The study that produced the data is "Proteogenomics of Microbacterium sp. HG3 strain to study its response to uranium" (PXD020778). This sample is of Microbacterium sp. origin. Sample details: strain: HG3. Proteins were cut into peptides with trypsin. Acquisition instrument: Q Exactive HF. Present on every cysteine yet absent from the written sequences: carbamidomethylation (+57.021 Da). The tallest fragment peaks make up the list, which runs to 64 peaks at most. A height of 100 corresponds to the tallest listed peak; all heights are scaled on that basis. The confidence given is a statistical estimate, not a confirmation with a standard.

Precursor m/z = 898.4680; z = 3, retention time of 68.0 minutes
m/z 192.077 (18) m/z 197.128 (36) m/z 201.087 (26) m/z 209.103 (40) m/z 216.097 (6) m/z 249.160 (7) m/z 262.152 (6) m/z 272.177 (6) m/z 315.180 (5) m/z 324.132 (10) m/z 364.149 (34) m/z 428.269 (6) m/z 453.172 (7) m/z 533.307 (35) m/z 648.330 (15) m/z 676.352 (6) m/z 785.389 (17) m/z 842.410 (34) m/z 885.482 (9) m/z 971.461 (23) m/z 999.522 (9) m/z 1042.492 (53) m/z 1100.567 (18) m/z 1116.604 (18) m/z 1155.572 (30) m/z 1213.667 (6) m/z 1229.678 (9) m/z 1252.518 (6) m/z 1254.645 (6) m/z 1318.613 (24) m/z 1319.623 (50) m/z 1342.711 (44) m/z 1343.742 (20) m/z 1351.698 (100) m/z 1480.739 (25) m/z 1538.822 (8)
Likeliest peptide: KWLETAGVNTLEPVIAEGHDGTISR
Reliability: 99%
PTMs: none; Chemical formula: C118H189N33O39; Calculated mass: 2692.3820 Da; Mass error: +0.0 ppm; Bond coverage: 16 of 24; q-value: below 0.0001; Precursor neutral mass: 2692.382 Da; Order taken from the database: K1-W2, E4-V8, G21-I23, S24-R25
Ion assignments: 1351.698 [y_13]; 1042.492 [y_10]; 1342.711 [b_12]; 197.128 [int PV]; 533.307 [y_5]; 842.410 [y_8]; 1155.572 [y_11]; 201.087 [int AE]; 1480.739 [y_14]; 971.461 [y_9]; 1100.567 [b_10]; 785.389 [y_7]; 648.330 [y_6]; 999.522 [b_9]; 885.482 [b_8]; 1538.822 [b_14]; 1254.645 [y_12]; 216.097 [int NT]; 1213.667 [b_11]; 676.352 [y_13 2+]; 428.269 [b_3]; 262.152 [y_2]; 315.180 [b_2]
Probably mixed in: AHDEANSAGIGDLVLINETRPLSATK (3+, m/z 898.14): 209.103 [b_2]; 324.132 [b_3]; 453.172 [b_4]; 1116.604 [y_10]; 1229.678 [y_11]